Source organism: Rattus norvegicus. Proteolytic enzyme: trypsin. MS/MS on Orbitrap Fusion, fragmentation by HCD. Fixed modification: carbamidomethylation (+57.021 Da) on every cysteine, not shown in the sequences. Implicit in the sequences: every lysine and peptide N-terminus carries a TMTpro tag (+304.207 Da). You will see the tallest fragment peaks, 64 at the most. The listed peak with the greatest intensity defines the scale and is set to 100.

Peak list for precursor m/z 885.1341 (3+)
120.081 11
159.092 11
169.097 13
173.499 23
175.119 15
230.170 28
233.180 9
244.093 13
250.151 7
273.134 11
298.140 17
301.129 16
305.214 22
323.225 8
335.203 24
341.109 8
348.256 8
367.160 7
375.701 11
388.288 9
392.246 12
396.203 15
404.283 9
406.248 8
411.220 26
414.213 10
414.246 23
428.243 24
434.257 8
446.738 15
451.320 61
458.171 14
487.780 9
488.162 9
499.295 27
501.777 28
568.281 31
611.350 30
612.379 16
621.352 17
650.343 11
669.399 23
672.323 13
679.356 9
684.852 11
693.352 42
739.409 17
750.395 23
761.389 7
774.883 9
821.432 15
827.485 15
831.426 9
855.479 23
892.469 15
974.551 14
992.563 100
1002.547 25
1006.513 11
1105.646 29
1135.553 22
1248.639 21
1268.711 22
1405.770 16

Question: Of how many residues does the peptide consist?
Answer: Number of residues: 23.

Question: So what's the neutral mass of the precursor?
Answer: 2652.380 Da, the result of (m/z minus 1.00728) times 3.

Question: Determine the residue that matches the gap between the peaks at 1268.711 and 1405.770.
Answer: Measured gap 137.059 versus residue mass 137.059: a match to histidine (H).

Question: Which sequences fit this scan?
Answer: SASAEAANEIHYIPSVLIGGHGR (0.99)

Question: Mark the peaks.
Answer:
| m/z | ion |
|---|---|
| 175.12 | y1 |
| 992.56 | y10 |
| 1105.65 | y11 |
| 1268.71 | y12 |
| 1405.77 | y13 |
| 392.25 | b1 |
| 621.35 | b4 |
| 750.40 | b5 |
| 821.43 | b6 |
| 892.47 | b7 |
| 1006.51 | b8 |
| 1135.55 | b9 |
| 1248.64 | b10 |
| 693.35 | b11²⁺ |
| 774.88 | b12²⁺ |
| 831.43 | b13²⁺ |
| 974.55 | y10-H2O |
| 487.78 | y10-H2O²⁺ |
| 414.21 | IHY internal |
| 305.21 | cleaved tag |